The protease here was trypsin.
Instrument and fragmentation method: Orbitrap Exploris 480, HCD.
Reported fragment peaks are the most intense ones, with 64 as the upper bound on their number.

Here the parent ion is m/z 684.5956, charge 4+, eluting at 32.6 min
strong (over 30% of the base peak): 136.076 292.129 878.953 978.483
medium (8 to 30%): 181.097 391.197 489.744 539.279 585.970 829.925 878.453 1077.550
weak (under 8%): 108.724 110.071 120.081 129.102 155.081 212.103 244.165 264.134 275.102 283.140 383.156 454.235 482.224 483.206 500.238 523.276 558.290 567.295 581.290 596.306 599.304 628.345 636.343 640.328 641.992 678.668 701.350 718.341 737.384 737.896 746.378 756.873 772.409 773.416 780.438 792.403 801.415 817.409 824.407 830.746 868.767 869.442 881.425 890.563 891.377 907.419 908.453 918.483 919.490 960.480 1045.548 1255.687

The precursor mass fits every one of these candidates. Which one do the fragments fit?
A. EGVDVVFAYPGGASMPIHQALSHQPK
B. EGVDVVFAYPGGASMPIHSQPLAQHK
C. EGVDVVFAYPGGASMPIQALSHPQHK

Select A (EGVDVVFAYPGGASMPIHQALSHQPK). The matched b and y ions number 19 for A, 15 for B and 15 for C.

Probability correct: 0.99
Peak assignments: [(978.483, "b19++"), (136.076, "immonium Y"), (878.953, "y17++ isotope"), (878.453, "y17++"), (585.970, "y17+++"), (829.925, "y16++"), (244.165, "y2"), (129.102, "y1-H2O"), (801.415, "y15++"), (120.081, "immonium F"), (1255.687, "y11"), (628.345, "y11++"), (817.409, "b8"), (383.156, "b4-H2O"), (110.071, "immonium H"), (523.276, "y9++"), (482.224, "b5-H2O"), (581.290, "b6-H2O"), (869.442, "y25+++"), (746.378, "b7"), (640.328, "y18+++"), (737.384, "y13++"), (780.438, "y7"), (155.081, "int. PG"), (212.103, "int. PGG"), (599.304, "b6"), (1045.548, "y9"), (500.238, "b5"), (792.403, "y15-H2O++"), (596.306, "y5"), (283.140, "int. PGGA")]
Probable co-eluting peptide: YQVPGGMLSNFR [z=2] - b2 292.129, b3 391.197, y5 636.343, y7 824.407, y8 881.425, y10 1077.550